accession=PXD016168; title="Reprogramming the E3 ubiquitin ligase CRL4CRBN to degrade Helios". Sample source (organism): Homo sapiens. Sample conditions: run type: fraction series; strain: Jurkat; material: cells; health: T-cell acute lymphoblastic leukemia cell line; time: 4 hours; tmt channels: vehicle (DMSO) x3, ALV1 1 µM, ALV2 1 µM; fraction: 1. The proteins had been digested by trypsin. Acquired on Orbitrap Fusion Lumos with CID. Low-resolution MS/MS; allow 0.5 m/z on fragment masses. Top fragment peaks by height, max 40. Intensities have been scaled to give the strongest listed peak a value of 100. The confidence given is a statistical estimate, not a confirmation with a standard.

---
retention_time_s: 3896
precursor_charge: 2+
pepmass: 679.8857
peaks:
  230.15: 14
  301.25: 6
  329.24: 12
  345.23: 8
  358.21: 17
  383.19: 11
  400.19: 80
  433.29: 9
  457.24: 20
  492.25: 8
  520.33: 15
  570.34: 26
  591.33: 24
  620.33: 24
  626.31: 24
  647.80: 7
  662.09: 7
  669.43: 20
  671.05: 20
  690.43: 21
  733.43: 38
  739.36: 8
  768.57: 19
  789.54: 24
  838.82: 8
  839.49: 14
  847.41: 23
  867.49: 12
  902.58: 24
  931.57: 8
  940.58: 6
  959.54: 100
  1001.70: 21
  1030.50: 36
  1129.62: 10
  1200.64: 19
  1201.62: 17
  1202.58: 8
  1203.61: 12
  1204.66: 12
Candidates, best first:
1. (tmt)-VYQLPEPGAR, high
Elemental formula: C59[13C]4H100N15[15N]O17 | Calculated mass: 1357.7557 Da | Precursor mass error: +0.9 ppm | Share of listed intensity explained: 49% | Cleavages seen: 5 of 9 | From protein: Kelch-like protein 26 (KLHL26, Q53HC5) | Protein positions: 330-339 | Protein's organism: Homo sapiens
What each peak is:
a(1)+: 301.25
b(1)+: 329.24
y(4)-NH3+: 383.19
y(4)+: 400.19
b(2)+: 492.25
b(3)+: 620.33
y(6)+: 626.31
precursor-H2O++: 671.05
b(4)+: 733.43
y(7)+: 739.36
y(8)+: 867.49
a(6)+: 931.57
b(6)+: 959.54
y(9)+: 1030.50